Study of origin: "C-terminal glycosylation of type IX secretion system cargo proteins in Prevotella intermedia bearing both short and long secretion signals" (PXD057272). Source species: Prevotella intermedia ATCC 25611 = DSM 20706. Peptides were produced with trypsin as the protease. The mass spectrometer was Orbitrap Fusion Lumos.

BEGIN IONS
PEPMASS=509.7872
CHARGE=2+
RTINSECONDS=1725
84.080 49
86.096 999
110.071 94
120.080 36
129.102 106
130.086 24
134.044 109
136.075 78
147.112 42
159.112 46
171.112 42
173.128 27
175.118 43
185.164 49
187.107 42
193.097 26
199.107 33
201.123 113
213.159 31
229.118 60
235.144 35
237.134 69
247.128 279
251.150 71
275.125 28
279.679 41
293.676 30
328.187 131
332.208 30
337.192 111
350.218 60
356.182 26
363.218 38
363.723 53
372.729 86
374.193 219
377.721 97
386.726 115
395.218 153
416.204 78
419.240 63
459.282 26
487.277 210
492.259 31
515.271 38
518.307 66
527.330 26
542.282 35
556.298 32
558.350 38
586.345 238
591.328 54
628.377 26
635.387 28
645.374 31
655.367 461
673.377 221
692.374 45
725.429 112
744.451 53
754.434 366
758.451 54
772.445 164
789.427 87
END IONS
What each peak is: {"134.044": "y1 +D", "247.128": "y2 +I", "645.374": "y6", "237.134": "b2 +VH", "374.193": "b3 +H", "487.277": "b4 +L", "586.345": "b5 +V", "293.676": "b5²⁺", "673.377": "b6 +S", "337.192": "b6²⁺", "772.445": "b7 +V", "386.726": "b7²⁺", "229.118": "y2-H2O", "328.187": "y3-H2O", "356.182": "b3-H2O", "655.367": "b6-H2O", "754.434": "b7-H2O", "377.721": "b7-H2O²⁺", "459.282": "a4", "558.350": "a5", "744.451": "a7", "159.112": "VS-CO internal", "185.164": "LV-CO internal", "187.107": "VS internal", "213.159": "LV internal", "251.150": "HL internal", "275.125": "HH internal", "350.218": "HLV internal", "86.096": "immonium L/I", "110.071": "immonium H"}
Proposed sequence: VHHLVSVID
ID confidence: near certain, 99%
Other candidates: none
PTMs: none; Elemental formula: C46H75N13O13; Precursor error: -0.9 ppm; Intensity explained: 71%; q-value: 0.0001; Precursor neutral mass: 1017.560 Da; Order not fixed by the main ion series: V1-H2
Another precursor seems to contribute: VEPTVM[Oxidation]LGR (2+, m/z 509.27): y1 175.118, y4 492.259, y5 591.328, y6 692.374, y7 789.427